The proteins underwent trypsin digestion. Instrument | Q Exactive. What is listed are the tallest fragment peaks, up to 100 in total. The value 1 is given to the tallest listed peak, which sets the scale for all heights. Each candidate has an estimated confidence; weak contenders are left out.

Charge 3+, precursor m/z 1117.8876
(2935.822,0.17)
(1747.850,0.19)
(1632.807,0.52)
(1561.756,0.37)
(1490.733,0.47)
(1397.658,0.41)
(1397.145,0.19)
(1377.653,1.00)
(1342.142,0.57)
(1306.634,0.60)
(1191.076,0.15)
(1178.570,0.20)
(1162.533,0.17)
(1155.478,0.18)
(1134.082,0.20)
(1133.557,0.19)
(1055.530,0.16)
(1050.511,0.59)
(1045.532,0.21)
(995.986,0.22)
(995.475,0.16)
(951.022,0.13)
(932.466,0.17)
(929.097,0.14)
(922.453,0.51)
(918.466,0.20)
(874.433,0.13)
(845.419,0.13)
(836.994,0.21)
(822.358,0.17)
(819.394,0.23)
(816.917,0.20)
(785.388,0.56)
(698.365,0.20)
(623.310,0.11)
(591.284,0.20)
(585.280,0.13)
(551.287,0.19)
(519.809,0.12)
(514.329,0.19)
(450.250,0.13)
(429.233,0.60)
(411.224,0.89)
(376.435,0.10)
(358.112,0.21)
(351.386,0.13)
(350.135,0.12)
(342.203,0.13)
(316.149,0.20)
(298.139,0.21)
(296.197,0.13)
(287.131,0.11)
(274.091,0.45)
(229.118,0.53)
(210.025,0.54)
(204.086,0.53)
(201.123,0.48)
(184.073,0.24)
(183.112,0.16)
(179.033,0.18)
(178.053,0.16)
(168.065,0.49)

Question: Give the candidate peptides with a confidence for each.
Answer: LDLSLQTEADYLELDAALAQQQHSFTGFAR (prob. 99%)

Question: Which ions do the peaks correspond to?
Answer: 1377.65: y(12) | 411.22: b(4)-H2O | 1306.63: y(11) | 429.23: b(4) | 1050.51: y(9) | 785.39: y(7) | 229.12: b(2) | 1632.81: y(15) | 922.45: y(8) | 201.12: a(2) | 1490.73: y(13) | 1397.66: y(25)-NH3 2+ M+1 | 1561.76: y(14) | 995.99: y(18) 2+ M+1 | 298.14: internal-DLS-H2O | 316.15: internal-DLS | 816.92: y(15) 2+ | 698.37: y(6) | 1178.57: y(10) | 1397.15: y(25)-NH3 2+ | 551.29: y(5) | 1747.85: y(16) | 1133.56: y(20) 2+ | 995.48: y(18) 2+ | 1191.08: y(21) 2+ | 342.20: b(3) | 450.25: y(4) | 874.43: y(16) 2+ | 350.14: internal-ADY

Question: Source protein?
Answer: Inter-alpha-trypsin inhibitor heavy chain H2 (LOC106576198, A0A1S3N022), residues 543 to 572.

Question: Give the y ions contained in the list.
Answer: y4, y5, y6, y7, y8, y9, y10, y11, y12, y13, y14, y15, y16, y18, y20 and y21.

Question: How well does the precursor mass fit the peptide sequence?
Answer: The error is -0.3 ppm, given a calculated m/z of 1117.8879.

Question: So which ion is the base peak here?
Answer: m/z 1377.653 represents y(12), namely the last 12 residues (AQQQHSFTGFAR), charge 1+.